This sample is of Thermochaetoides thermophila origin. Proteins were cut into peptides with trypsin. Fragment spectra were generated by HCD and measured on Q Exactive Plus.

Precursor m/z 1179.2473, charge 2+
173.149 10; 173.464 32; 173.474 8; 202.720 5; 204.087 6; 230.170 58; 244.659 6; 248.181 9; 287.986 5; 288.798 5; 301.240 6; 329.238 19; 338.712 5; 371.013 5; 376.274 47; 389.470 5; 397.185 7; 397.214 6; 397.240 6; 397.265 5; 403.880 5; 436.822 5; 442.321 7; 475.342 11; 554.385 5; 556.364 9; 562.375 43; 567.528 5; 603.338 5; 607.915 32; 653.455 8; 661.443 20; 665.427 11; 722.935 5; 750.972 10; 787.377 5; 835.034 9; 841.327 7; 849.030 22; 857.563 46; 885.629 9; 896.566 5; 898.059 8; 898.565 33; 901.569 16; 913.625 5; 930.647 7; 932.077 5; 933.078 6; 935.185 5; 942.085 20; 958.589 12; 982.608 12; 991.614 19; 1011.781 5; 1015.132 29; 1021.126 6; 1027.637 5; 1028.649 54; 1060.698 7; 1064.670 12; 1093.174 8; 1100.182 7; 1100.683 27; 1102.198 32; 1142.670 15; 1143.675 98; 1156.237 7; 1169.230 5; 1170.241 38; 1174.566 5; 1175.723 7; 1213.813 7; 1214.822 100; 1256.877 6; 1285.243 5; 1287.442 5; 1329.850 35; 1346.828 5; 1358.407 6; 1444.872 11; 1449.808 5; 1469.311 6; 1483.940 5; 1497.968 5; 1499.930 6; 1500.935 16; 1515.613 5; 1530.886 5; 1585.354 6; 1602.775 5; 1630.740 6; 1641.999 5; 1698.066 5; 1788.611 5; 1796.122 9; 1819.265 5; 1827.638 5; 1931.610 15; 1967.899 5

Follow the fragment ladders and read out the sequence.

Converting the precursor at m/z 1179.2473 (2+) to neutral mass gives 2356.480 Da.

y ions, from the C-terminus, starting at water plus a proton (19.018):
y1 376.274: +357.256 = K(+229.16)
y2 475.342: +99.068 = V
y3 562.375: +87.033 = S
y4 661.443: +99.068 = V
y6 857.563: +196.120 = a gap, perhaps P + V
y7 1214.822: +357.259 = K(+229.16)
y8 1329.850: +115.028 = D
y9 1444.872: +115.022 = D
What is left from the last y ion to MH+: 912.62 = unidentified residues

b ions, from the N-terminus, starting at a proton (1.007):
b1 329.238: +328.231 = V with the terminal +229.16
b2 442.321: +113.083 = L/I
b3 556.364: +114.043 = N
b4 913.625: +357.261 = K(+229.16)
b5 1028.649: +115.024 = D
b6 1143.675: +115.026 = D
b7 1500.935: +357.260 = K(+229.16)
b? 1796.122: +295.187 = unidentified residues
Going from the last b ion to the whole peptide (MH+ minus water): 543.35 = a gap, perhaps K(+229.16) + W

These singly charged ions give only part of the sequence: (tmt)-VLNK(tmt)DDK(tmt)<196.120>VSVK(tmt). L is written for L/I.

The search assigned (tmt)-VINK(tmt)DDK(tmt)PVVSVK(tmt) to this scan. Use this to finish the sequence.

PV weighs 196.121, for the gap of 196.120.
Whole peptide: calculated 2356.487 Da, measured 2356.480.

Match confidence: 99%
Ion assignments: y1 376.27, y2 475.34, y3 562.38, y4 661.44, y6 857.56, y7 1214.82, y7++ 607.92, y8 1329.85, y8++ 665.43, y9 1444.87, y9++ 722.94, y10++ 901.57, y11++ 958.59, y12++ 1015.13, b1 329.24, b2 442.32, b3 556.36, b4 913.63, b5 1028.65, b6 1143.68, b7 1500.94, b7++ 750.97, b9++ 849.03, b10 1796.12, b10++ 898.57, b11++ 942.09, b12++ 991.61, b11-H2O++ 933.08, b12-H2O++ 982.61, a1 301.24, a4 885.63, parent-H2O++ 1170.24, int. K(tmt)PV 554.39, int. K(tmt)PVV 653.46, intact tag 230.17